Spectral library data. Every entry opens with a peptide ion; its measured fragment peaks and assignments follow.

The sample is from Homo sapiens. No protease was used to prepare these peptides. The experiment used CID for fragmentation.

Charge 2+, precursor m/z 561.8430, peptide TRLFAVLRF
151.134|15; 223.119|11; 241.130|58 = b2-NH3; 253.166|20; 258.156|40 = b2; 295.165|15
305.161|51 = y2-NH3; 322.187|11 = y2; 354.214|19 = b3-NH3; 418.245|17 = y3-NH3; 435.272|22 = y3; 457.288|12
465.306|26; 466.296|100; 470.298|29 = b8-H2O^2; 471.251|26; 479.304|166 = b8^2; 488.309|999
495.793|17; 502.805|14 = y8-NH3^2; 504.799|12; 505.793|10; 511.320|21 = y8^2; 518.309|67 = b4
532.322|14; 534.341|38 = y4; 539.830|237; 543.305|11; 544.313|18; 552.831|11
589.346|37 = b5; 605.378|83 = y5; 644.389|11; 651.383|52; 652.387|83; 660.421|22 = a6
688.415|140 = b6; 718.466|33; 752.447|114 = y6; 766.407|17; 767.414|36; 773.504|24 = a7
801.499|120 = b7; 818.526|25; 827.451|24; 862.489|11; 865.531|214 = y7; 879.494|25
880.499|84; 904.420|12; 940.576|26 = b8-NH3; 941.488|16; 990.513|50; 993.583|88
Confidence: 0.99